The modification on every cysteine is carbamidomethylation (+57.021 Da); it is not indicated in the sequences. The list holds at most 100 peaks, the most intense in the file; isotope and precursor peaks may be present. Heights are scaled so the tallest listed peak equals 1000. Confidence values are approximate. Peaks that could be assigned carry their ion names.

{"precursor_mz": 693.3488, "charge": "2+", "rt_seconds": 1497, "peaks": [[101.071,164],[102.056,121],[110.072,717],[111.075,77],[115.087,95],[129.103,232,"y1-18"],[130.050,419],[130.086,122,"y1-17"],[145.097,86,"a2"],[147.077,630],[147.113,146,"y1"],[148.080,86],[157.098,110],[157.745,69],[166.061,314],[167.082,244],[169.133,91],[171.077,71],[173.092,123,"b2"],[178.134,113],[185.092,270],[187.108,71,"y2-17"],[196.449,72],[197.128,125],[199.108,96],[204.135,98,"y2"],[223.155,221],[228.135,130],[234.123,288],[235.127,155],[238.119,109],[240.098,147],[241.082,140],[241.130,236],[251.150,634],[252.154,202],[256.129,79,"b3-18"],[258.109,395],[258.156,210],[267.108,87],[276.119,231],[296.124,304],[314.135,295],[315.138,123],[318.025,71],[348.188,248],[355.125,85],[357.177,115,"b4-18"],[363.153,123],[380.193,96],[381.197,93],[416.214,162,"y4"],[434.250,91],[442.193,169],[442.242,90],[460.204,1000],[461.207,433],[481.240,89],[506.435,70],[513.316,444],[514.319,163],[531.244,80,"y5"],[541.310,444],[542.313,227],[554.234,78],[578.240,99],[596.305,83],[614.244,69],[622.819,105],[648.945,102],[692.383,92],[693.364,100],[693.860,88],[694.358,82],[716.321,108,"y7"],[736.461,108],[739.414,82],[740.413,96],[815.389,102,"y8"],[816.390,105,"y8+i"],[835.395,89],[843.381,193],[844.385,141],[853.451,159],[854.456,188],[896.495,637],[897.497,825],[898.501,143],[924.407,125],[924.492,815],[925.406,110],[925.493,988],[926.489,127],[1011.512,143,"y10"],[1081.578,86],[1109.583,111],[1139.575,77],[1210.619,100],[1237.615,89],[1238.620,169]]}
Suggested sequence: ATTTPVVANDPDGK
Reliability: 0.90
Next best: none found
Calculated mass: 1384.6834 Da; Precursor error: -0.3 ppm; Explained intensity: 9%; Protein: Kinetochore associated 1 (KNTC1, A0A671UDC5); Species: Sparus aurata; Measured neutral mass: 1384.683 Da; Order not shown by the fragments: A1-T2, P5-V6, A8-N9, P11-D12

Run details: Sample species: Sparus aurata. Sample conditions: material: skin mucus; treatment: hypoxia. Proteins were subjected to digestion with trypsin. Data were collected on Q Exactive.